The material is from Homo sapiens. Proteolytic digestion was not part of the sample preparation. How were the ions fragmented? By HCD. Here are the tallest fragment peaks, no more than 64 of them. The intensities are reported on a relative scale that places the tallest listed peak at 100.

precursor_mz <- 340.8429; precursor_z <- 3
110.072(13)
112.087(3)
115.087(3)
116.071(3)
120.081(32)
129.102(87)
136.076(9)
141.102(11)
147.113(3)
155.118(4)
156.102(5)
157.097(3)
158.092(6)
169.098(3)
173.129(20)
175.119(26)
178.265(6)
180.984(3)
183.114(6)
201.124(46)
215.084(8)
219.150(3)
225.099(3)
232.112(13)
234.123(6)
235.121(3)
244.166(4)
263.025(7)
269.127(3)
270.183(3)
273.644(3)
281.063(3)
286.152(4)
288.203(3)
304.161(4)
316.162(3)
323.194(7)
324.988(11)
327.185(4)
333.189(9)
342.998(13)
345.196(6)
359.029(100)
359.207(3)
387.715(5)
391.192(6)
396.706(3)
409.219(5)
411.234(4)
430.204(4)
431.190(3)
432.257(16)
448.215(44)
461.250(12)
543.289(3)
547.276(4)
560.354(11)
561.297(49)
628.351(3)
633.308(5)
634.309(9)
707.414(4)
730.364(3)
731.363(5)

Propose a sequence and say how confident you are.
DLCKIGSER [high]

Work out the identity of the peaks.
ion	m/z
y1	175.119
y2	304.161
y3	391.192
y4	448.215
y5	561.297
y6++	345.196
y7++	396.706
y1-NH3	158.092
y2-H2O	286.152
y4-H2O	430.204
y4-NH3	431.190
y5-H2O	543.289
a2	201.124
immonium R-NH3	112.087

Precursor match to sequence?
Calculated m/z: 340.8429; error: -0.1 ppm.